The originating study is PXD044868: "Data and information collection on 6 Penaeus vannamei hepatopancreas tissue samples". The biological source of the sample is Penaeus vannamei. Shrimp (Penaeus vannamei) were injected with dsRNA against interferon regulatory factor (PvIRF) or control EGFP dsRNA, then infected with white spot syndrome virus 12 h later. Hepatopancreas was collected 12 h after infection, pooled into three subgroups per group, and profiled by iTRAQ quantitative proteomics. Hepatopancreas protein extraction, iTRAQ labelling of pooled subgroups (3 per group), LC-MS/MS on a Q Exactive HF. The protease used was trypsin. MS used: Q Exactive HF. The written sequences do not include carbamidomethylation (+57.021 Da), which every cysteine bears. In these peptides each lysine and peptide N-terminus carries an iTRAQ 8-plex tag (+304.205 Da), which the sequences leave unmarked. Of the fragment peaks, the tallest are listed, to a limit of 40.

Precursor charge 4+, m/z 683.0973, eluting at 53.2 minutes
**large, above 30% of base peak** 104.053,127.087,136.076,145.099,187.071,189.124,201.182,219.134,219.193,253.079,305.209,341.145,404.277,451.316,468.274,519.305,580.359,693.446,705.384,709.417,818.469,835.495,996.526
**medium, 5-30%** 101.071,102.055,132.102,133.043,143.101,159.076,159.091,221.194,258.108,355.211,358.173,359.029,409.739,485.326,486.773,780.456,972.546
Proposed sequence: YIQATDMAEASYECVLEK 0.90
Theoretical neutral mass: 2728.3549 Da | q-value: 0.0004 | Taxon: Penaeus vannamei | Measured neutral mass: 2728.360 Da
Peak assignments:
- Q immonium, 101.071
- E immonium, 102.055
- M immonium, 104.053
- C(cam) immonium, 133.043
- Y immonium, 136.076
- intact tag, 305.209
- y1, 451.316
- b1, 468.274
- y2, 580.359
- y3, 693.446
- b3, 709.417
- b4, 780.456
- b6, 996.526